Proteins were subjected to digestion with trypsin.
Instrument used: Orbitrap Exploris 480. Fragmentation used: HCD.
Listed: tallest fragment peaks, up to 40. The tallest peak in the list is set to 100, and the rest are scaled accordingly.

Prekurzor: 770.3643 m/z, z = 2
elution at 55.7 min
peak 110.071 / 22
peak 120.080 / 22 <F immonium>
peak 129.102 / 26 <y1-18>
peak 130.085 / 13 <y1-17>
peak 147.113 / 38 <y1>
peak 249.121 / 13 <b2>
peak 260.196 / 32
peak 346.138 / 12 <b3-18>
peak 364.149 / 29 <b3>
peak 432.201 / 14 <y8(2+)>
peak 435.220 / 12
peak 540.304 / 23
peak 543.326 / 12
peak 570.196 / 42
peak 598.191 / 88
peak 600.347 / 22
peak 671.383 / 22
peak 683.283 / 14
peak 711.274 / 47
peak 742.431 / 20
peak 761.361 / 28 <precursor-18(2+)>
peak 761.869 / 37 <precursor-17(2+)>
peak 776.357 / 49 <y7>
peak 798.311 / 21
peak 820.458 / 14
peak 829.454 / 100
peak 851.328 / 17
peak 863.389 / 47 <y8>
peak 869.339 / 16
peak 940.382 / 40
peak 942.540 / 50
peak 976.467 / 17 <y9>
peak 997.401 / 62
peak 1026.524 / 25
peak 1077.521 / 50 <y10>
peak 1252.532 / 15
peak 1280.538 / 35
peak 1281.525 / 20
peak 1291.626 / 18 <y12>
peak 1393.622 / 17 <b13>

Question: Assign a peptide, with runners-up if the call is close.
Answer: FTDVTLSPWSGDSK (0.99)

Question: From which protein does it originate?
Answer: Protein Aster-A (GRAMD1A, Q96CP6), residues 403 to 416.

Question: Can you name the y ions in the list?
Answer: y1, y7, y8, y9, y10 and y12.